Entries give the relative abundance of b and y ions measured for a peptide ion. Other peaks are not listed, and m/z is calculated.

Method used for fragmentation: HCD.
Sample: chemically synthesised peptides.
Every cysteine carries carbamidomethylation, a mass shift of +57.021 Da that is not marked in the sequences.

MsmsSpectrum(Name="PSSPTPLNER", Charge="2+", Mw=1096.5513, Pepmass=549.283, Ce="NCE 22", mz=[175.119,185.092,272.124,365.198,413.725,418.204,457.241,470.225,500.757,628.341,729.389,826.442,913.474,923.447,1000.506], intensity=[4.1,41.1,60.3,2.7,17.8,1.4,61.6,15.1,4.1,32.9,6.8,100.0,57.5,1.4,27.4], label=["y1","b2","b3","y6^2+","y7^2+","y3","y8^2+","b5","y9^2+","y5","y6","y7","y8","b9","y9"])

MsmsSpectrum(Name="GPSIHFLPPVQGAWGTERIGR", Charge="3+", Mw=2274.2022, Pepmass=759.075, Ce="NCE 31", mz=[155.081,175.119,242.114,345.224,425.235,492.257,501.326,615.821,639.325,713.881,752.409,762.408,788.437,818.950,892.484,961.013,974.517,1017.555,1045.583,1061.071,1102.575,1523.808], intensity=[3.0,3.0,10.0,1.0,1.0,8.0,2.0,2.0,7.0,8.0,10.0,100.0,2.0,36.0,41.0,25.0,1.0,2.0,1.0,4.0,2.0,1.0], label=["b2","y1","b3","y3","b8^2+","b5","y4","y11^2+","b6","y13^2+","b7","y14^2+","y7","y15^2+","y16^2+","y17^2+","y8","y18^2+","b10","y19^2+","y10","y14"])

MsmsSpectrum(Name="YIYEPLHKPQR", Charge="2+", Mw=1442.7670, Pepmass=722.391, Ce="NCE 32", mz=[175.119,277.155,303.178,333.196,389.738,400.230,438.264,440.218,502.785,528.325,569.261,584.317,640.859,665.384,778.468,875.521,916.456,1004.564,1044.551,1167.627,1269.663,1280.711], intensity=[8.0,44.0,1.0,8.0,2.0,35.0,47.0,15.0,6.0,20.0,5.0,31.0,9.0,19.0,7.0,100.0,4.0,18.0,6.0,48.0,2.0,2.0], label=["y1","b2","y2","y5^2+","y6^2+","y3","y7^2+","b3","y8^2+","y4","b4","y9^2+","y10^2+","y5","y6","y7","b7","y8","b8","y9","b10","y10"])

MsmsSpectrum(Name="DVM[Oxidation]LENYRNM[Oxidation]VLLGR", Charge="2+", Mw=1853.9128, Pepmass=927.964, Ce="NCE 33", mz=[175.119,215.103,232.140,345.224,362.138,458.309,475.222,557.377,569.313,576.261,626.335,747.398,870.450,1037.472], intensity=[100.0,45.5,63.6,36.4,72.7,45.5,18.2,27.3,18.2,27.3,54.5,18.2,63.6,18.2], label=["y1","b2","y2","y3","b3","y4","b4","y5","y9^2+","b9^2+","y10^2+","y12^2+","y14^2+","b8"])

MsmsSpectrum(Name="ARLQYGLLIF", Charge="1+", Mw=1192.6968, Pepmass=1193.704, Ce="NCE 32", mz=[166.086,228.146,279.170,341.230,392.254,469.288,632.352,689.373,802.457,853.482,915.541,1028.625], intensity=[6.1,33.7,11.2,42.8,8.2,32.6,15.3,27.5,30.6,13.3,61.2,100.0], label=["y1","b2","y2","b3","y3","b4","b5","b6","b7","y7","b8","b9"])

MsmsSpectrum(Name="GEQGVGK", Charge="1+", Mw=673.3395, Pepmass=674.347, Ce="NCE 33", mz=[147.113,187.071,204.134,303.203,315.130,360.224,372.151,488.283,528.241,617.325], intensity=[14.0,39.0,72.0,37.0,29.0,67.0,100.0,28.0,6.0,4.0], label=["y1","b2","y2","y3","b3","y4","b4","y5","b6","y6"])

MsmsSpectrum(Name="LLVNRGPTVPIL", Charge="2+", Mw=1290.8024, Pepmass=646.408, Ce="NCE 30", mz=[132.102,227.175,245.186,342.239,426.259,441.307,475.793,524.319,596.388,653.409,696.429,851.510,950.578,966.573,1065.641,1160.715], intensity=[4.0,10.0,8.0,73.0,4.0,2.0,5.0,10.0,3.0,3.0,2.0,11.0,100.0,5.0,9.0,3.0], label=["y1","b2","y2","y3","b8^2+","y4","b9^2+","b10^2+","b5","b6","y7","b8","b9","y9","y10","b11"])

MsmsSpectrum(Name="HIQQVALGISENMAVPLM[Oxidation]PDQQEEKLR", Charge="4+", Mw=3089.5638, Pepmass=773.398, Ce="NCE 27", mz=[175.119,251.150,288.203,303.672,339.190,395.732,424.243,480.785,500.589,507.267,524.301,571.794,606.336,645.311,677.373,711.364,750.380,767.712,790.457,799.914,835.433,847.478,900.953,930.500,957.974,960.562,1022.496,1066.012,1142.580,1289.615,1499.752], intensity=[13.0,6.5,2.2,4.3,8.7,4.3,10.9,6.5,4.3,6.5,6.5,6.5,17.4,10.9,23.9,17.4,100.0,4.3,21.7,30.4,19.6,39.1,6.5,6.5,6.5,21.7,4.3,4.3,26.1,2.2,13.0], label=["y1","b2","y2","b5^2+","b6^2+","b7^2+","b8^2+","b9^2+","y12^3+","b4","b10^2+","y9^2+","b5","y10^2+","b6","b13^2+","y12^2+","y20^3+","b7","y13^2+","y14^2+","b8","y15^2+","y7","y16^2+","b9","y17^2+","y18^2+","y9","y10","y12"])

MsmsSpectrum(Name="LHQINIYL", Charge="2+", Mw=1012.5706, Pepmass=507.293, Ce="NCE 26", mz=[132.102,251.150,295.165,303.672,360.214,379.209,492.293,606.336,719.420,882.483], intensity=[22.0,3.0,37.0,8.0,6.0,5.0,5.0,31.0,100.0,20.0], label=["y1","b2","y2","b5^2+","b6^2+","b3","b4","b5","b6","b7"])

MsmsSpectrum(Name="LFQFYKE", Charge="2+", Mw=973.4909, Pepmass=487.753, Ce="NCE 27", mz=[148.060,261.160,276.155,357.676,389.218,431.211,439.219,586.287,714.346,861.414], intensity=[15.0,43.0,42.0,5.0,18.0,8.0,37.0,59.0,100.0,72.0], label=["y1","b2","y2","y5^2+","b3","y6^2+","y3","y4","y5","y6"])

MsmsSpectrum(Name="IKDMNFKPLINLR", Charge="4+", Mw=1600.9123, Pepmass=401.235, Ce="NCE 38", mz=[175.119,242.186,288.203,357.213,363.237,402.246,487.760,515.330,602.297,628.414,725.467,749.365,853.562,877.460,974.513], intensity=[64.0,7.0,36.0,13.0,3.0,100.0,2.0,18.0,2.0,7.0,29.0,5.0,1.0,4.0,3.0], label=["y1","b2","y2","b3","y6^2+","y3","b8^2+","y4","b5","y5","y6","b6","y7","b7","b8"])

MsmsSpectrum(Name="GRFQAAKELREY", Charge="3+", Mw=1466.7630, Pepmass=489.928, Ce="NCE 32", mz=[182.081,214.130,245.132,280.651,361.198,419.227,444.738,454.745,467.225,489.257,490.264,501.280,560.294,579.331,580.309,627.828,631.331,709.352,759.426,837.446,888.469,908.484,979.521], intensity=[9.0,4.0,5.0,4.0,4.0,12.0,12.0,4.0,10.0,26.0,100.0,3.0,43.0,3.0,48.0,3.0,53.0,89.0,6.0,39.0,1.0,13.0,3.0], label=["y1","b2","b4^2+","b5^2+","b3","y6^2+","b8^2+","y7^2+","y3","b4","y8^2+","b9^2+","b5","b10^2+","y4","y10^2+","b6","y5","b7","y6","b8","y7","y8"])